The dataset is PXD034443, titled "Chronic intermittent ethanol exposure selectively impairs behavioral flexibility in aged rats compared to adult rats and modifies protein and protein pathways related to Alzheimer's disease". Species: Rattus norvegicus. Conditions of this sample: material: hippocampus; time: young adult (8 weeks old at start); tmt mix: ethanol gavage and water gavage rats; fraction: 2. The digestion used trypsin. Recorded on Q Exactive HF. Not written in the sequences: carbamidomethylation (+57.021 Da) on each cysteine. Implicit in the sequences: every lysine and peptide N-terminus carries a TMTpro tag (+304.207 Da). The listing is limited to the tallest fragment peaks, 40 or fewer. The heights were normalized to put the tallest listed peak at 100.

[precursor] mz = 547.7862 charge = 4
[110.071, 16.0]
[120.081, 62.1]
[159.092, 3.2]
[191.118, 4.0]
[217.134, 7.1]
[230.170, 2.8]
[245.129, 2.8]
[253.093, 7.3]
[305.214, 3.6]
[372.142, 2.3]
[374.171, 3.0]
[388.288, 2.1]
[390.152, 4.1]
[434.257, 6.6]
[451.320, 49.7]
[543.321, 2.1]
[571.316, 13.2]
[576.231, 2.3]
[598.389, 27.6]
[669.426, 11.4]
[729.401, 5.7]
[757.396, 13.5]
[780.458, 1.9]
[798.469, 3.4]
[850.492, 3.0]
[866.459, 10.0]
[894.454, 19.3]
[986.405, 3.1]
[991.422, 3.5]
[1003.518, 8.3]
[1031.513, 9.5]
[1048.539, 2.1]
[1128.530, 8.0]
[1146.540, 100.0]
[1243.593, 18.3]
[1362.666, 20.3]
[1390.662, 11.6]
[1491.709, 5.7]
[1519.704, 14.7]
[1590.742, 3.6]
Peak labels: y1 +K = 451.320, y2 +F = 598.389, y3 +A = 669.426, y4 +E = 798.469, b1 +E = 434.257, b2 +H = 571.316, b3 +W = 757.396, b4 +H = 894.454, b5 +H = 1031.513, b6 +D = 1146.540, b7 +P = 1243.593, b8 +F = 1390.662, b9 +E = 1519.704, b10 +A = 1590.742, y4-H2O = 780.458, b6-H2O = 1128.530, a2 = 543.321, a3 = 729.401, a4 = 866.459, a5 = 1003.518, a8 = 1362.666, a9 = 1491.709, int PF-CO = 217.134, int PF = 245.129, int HD = 253.093, int PFE = 374.171, int HHD = 390.152, int WHHD = 576.231, immonium H = 110.071, immonium F = 120.081, immonium W = 159.092, tag ion = 305.214
Peptide matches: {"EHWHHDPFEAFK": "99%"}
Monoisotopic mass: 2187.1147 Da
Error: +0.5 ppm
Explained intensity: 95%
Observed mass: 2187.116 Da
Residues the ladder does not order: none